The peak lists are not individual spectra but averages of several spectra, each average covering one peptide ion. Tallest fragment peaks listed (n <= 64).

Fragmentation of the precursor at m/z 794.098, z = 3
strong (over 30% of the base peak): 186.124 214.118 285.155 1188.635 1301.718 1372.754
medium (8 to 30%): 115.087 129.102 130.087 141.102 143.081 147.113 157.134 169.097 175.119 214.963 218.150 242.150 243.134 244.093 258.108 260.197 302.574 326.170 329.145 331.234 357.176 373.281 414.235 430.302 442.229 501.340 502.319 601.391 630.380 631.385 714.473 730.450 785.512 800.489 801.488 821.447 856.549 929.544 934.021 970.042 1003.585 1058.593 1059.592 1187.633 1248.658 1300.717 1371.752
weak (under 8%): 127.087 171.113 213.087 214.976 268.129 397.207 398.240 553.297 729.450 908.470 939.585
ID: AAEGIAPKPLDAN[Deamidated]QM[Oxidation]AALVELLK (0.98)
Modifications: deamidation on N13 and oxidation on M15
Elemental formula: C105H178N26O34S
Theoretical neutral mass: 2379.2719 Da
Matched intensity: 27%
Protein: Aconitate hydratase B (acnB, P36683)
Protein positions: 13-35
Taxon: Escherichia coli
What each peak is: 143.081 is b2 | 129.102 is y1-H2O | 856.549 is y8 | 147.113 is y1 | 329.145 is b4 | 414.235 is a5 | 785.512 is y7 | 115.087 is a2 | 714.473 is y6 | 601.391 is y5 | 442.229 is b5 | 502.319 is y4 | 373.281 is y3 | 1003.585 is y9 | 242.150 is GIA internal | 130.087 is y1-NH3 | 258.108 is AEG internal | 260.197 is y2 | 326.170 is PLD internal | 397.207 is PLDA internal | 939.585 is y9-CH4SO

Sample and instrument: The sample was prepared from Escherichia coli. The technique used to fragment the peptides was HCD.